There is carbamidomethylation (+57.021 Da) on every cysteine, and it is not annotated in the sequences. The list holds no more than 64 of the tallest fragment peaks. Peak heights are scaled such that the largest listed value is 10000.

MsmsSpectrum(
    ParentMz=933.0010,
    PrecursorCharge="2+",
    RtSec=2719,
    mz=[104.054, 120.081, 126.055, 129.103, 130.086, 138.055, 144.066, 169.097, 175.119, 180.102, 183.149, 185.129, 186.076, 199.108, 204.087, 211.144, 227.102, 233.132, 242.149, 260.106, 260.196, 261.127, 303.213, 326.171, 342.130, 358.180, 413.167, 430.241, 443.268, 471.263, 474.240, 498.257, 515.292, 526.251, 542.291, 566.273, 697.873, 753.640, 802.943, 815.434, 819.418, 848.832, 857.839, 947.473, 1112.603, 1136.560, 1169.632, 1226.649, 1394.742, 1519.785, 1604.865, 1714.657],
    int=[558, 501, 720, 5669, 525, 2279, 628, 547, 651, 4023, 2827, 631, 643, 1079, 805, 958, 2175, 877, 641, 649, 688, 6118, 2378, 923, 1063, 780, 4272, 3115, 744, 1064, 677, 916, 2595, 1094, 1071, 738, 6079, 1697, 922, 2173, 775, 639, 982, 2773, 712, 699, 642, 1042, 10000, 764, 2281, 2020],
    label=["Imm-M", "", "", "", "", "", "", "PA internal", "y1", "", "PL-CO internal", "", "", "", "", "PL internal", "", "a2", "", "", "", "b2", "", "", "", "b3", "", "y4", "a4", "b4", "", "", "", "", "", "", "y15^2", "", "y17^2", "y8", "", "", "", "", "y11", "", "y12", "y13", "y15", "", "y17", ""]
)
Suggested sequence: IM[Oxidation]PLPAGGPSISQGLPASR, probability 99%
Error: -0.1 ppm
Bond coverage: 9 of 18
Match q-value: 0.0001
Source protein: Nuclear receptor corepressor 1 (NCOR1, O75376)
Position in protein: 1795-1813
Precursor neutral mass: 1863.987 Da
Order not shown by the fragments: I1-M2, P5-A6, P9-I11, S12-L15, P16-S18

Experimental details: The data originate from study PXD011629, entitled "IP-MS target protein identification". Sample details: material: SDS-PAGE gel band of immunoprecipitate; treatment: immunoprecipitation with monoclonal antibody; extract: antibody pull-down, in-gel digest. Digestion enzyme: trypsin. Ions fragmented via HCD.